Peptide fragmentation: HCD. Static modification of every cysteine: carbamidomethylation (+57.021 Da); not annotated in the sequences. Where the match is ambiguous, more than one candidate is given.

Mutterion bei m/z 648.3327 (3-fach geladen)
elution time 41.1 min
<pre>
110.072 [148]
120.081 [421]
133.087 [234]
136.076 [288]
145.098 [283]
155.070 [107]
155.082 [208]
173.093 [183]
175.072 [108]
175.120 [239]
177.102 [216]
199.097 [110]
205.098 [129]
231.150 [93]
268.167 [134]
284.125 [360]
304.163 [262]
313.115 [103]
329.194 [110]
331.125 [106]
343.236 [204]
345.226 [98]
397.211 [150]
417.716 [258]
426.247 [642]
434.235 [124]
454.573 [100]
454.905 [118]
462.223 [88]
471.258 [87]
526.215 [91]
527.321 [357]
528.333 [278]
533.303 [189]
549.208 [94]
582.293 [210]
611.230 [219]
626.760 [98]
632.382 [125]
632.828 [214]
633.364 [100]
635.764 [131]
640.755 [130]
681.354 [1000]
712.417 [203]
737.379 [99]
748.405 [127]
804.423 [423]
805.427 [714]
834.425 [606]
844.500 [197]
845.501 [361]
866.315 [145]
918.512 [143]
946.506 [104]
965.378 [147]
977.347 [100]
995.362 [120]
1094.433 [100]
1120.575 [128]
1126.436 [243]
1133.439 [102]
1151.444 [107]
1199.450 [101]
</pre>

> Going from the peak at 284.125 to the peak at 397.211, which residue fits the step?
Gap: 113.086 | Match: leucine or isoleucine (L/I) | Residue mass: 113.084

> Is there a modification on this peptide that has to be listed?
No, nothing to report.

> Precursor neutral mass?
The value is 1941.976 Da, the product of (m/z − 1.00728) and 3.

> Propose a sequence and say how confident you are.
PGELGQPPGLYPSSHPPGR
Reliability: very high

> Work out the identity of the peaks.
110.072 [immonium H], 136.076 [immonium Y], 155.082 [b2], 175.120 [y1], 268.167 [internal PGL], 284.125 [b3], 329.194 [y3], 397.211 [b4], 417.716 [y8^2], 426.247 [y4], 582.293 [b6], 632.828 [y12^2], 681.354 [y13^2], 737.379 [y7], 834.425 [y8], 918.512 [a10], 946.506 [b10]

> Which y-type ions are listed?
y1, y3, y4, y7, y8, y12 and y13.

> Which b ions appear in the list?
b2, b3, b4, b6 and b10.